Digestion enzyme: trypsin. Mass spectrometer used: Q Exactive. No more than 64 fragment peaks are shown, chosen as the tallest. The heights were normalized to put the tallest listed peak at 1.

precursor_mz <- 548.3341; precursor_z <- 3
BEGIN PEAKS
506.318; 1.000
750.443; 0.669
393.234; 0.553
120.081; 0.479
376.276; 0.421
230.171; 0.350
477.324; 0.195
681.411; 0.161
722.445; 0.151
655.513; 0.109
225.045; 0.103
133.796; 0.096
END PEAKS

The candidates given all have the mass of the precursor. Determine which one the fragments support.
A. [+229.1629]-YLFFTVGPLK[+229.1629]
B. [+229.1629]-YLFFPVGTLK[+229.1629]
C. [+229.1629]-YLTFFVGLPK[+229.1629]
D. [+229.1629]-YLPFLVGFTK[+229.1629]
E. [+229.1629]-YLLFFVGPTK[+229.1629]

(D)
How many b and y ions does each candidate match? 3 for A, 3 for B, 3 for C, 6 for D and 4 for E.

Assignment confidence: 0.99
Annotated peaks:
imm(F): 120.081
intact tag: 230.171
y1: 376.276
b1: 393.234
y2: 477.324
b2: 506.318
y4: 681.411
a4: 722.445
b4: 750.443